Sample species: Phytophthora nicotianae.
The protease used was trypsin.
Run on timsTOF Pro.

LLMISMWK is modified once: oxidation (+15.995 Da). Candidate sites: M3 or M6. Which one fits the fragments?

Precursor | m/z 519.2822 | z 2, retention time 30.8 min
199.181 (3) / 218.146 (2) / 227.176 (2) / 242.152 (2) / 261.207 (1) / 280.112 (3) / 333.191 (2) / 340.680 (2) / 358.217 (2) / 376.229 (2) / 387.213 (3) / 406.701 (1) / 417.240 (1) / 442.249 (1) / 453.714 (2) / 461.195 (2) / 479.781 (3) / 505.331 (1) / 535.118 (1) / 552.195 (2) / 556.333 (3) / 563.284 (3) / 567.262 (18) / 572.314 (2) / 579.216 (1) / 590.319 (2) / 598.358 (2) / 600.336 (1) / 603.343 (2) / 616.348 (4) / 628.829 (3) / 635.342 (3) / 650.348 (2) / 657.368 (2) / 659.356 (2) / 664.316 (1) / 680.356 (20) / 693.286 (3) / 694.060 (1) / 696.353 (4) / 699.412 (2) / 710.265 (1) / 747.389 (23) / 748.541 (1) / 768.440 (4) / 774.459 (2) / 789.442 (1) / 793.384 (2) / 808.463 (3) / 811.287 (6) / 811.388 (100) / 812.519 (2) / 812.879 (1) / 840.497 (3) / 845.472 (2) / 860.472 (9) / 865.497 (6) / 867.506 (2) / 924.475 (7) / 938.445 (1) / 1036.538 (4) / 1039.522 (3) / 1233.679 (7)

Ion(s) b3 at 358.217, y4 at 567.262 and y5 at 680.356: match for M6, no match for M3. The modification resides on M6; written in full, LLMISM(+15.99)WK.

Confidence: 99%
Ions assigned: 199.181 a2 | 227.176 b2 | 333.191 y2 | 340.680 y5^2 | 358.217 b3 | 567.262 y4 | 616.348 y5-CH4SO | 680.356 y5 | 747.389 y6-CH4SO | 793.384 y6-H2O | 811.388 y6 | 860.472 y7-CH4SO | 924.475 y7